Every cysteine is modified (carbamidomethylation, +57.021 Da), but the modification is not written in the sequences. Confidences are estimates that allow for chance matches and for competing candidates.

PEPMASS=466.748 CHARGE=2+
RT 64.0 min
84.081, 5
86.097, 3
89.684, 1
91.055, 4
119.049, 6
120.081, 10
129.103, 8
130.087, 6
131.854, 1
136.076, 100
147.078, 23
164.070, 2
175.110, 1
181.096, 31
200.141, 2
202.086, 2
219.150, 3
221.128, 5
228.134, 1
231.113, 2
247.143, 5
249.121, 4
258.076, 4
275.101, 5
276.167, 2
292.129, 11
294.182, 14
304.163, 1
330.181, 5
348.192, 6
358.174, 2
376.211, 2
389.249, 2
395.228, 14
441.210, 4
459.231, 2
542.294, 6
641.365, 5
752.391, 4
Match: YQVFTFK
Est. probability: 99%
Lower-ranked matches: none
Matched intensity: 71%
Cleavages seen: 4 of 6
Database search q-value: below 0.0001
Protein match: Cell wall-associated serine protease PrtA (prtA, A0A0H2ZRA8)
Protein positions: 1684-1690
Species: Streptococcus pneumoniae
Observed mass: 931.481 Da
Peak annotations: y2 294.182; y3 395.228; y4 542.294; y5 641.365; b2 292.129; y1-H2O 129.103; y1-NH3 130.087; y6-NH3 752.391; y6-H2O++ 376.211; b2-NH3 275.101; internal QV-CO 200.141; internal VF-CO 219.150; internal FT-CO 221.128; internal QV 228.134; internal FT-H2O 231.113; internal VF 247.143; internal FT 249.121; internal VFT-H2O 330.181; internal VFT 348.192; imm. K-NH3 84.081; imm. F 120.081; imm. Y 136.076

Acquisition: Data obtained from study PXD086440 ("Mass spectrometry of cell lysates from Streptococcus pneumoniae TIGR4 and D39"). Species listed for the study: Streptococcus pneumoniae TIGR4 and Streptococcus pneumoniae D39. Protease for the digest: trypsin. The data come from Q Exactive HF.